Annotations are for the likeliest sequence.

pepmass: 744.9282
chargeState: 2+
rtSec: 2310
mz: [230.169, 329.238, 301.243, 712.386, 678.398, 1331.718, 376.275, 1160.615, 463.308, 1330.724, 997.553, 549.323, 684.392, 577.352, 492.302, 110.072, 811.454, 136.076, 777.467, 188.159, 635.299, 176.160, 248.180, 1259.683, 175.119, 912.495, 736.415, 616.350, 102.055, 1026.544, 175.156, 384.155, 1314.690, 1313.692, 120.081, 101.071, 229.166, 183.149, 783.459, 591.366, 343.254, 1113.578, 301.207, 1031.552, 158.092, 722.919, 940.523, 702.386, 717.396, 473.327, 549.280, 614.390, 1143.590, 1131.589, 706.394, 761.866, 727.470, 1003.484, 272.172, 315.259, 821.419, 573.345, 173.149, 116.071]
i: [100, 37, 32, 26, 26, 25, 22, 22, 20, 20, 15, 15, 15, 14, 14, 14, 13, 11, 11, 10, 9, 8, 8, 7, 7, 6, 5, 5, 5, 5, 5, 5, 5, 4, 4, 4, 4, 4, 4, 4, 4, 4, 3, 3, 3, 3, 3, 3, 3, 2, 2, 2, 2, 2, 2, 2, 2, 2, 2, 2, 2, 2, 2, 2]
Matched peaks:
  136.076 Y immonium
  230.169 intact tag
  301.243 a1
  329.238 b1
  376.275 y1
  384.155 int YGY
  463.308 y2
  492.302 b2
  549.323 b3
  577.352 y3
  678.398 y4
  684.392 a4
  712.386 b4
  736.415 parent-17^2+
  777.467 y5
  783.459 a5
  811.454 b5
  912.495 b6
  940.523 y6
  997.553 y7
  1026.544 b7
  1113.578 b8
  1143.590 y8-17
  1160.615 y8
Top candidate: (tmt)-VYGYVTNSK(tmt)
Match probability: 99%
Formula: C63[13C]8H111N13[15N]2O19
Monoisotopic mass: 1487.8390 Da
Explained intensity: 68%
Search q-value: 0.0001
Source protein: Trafficking protein particle complex subunit 2-like protein (TRAPPC2L, Q9UL33)
Protein positions: 69-77
Organism: Homo sapiens
Order taken from the database: none

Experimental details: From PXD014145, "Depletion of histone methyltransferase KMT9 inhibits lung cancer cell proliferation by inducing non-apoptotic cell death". Sample from Homo sapiens. Conditions of this sample: strain: A549; material: cells; time: 3 days after transfection; medium: DMEM with 10% fetal calf serum; mixed conditions: siControl and siKMT9alpha knock-down, 4 replicates each. Proteolysis was carried out with trypsin. Fragmentation: HCD; instrument: Q Exactive.